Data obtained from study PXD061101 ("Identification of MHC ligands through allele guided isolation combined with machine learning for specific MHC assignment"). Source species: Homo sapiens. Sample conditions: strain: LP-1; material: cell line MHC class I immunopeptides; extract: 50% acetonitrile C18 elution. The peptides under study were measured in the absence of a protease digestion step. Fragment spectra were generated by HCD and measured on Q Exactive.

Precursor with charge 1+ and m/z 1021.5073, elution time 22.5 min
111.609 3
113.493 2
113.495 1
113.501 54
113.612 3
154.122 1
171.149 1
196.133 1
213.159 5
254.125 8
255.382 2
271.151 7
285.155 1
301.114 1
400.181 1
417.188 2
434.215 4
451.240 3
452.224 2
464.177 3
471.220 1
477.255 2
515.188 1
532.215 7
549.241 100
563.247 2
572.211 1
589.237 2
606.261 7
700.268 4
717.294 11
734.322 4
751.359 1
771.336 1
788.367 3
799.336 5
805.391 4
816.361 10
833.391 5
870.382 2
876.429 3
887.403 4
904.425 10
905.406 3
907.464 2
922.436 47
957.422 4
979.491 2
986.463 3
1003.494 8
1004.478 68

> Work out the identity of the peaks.
| m/z | ion |
|---|---|
| 751.359 | y7 |
| 907.464 | y8 |
| 271.151 | b2 |
| 434.215 | b3 |
| 549.241 | b4 |
| 606.261 | b5 |
| 734.322 | b6 |
| 833.391 | b7 |
| 904.425 | b8 |
| 532.215 | b4-NH3 |
| 589.237 | b5-NH3 |
| 717.294 | b6-NH3 |
| 816.361 | b7-NH3 |
| 887.403 | b8-NH3 |
| 805.391 | a7 |
| 876.429 | a8 |
| 1003.494 | prec-H2O |
| 1004.478 | prec-NH3 |
| 285.155 | int(GQV) |
| 301.114 | int(DGQ) |
| 400.181 | int(DGQV) |
| 464.177 | int(YDGQ) |

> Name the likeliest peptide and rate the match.
1) NRYDGQVAV, probability 99%

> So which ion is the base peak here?
The peak at m/z 549.241 is b4: the first 4 residues (NRYD), charge 1+.

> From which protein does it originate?
Ubiquitin-like modifier-activating enzyme 1 (UBA1, P22314), residues 449 to 457.

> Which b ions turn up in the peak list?
b2, b3, b4, b5, b6, b7 and b8.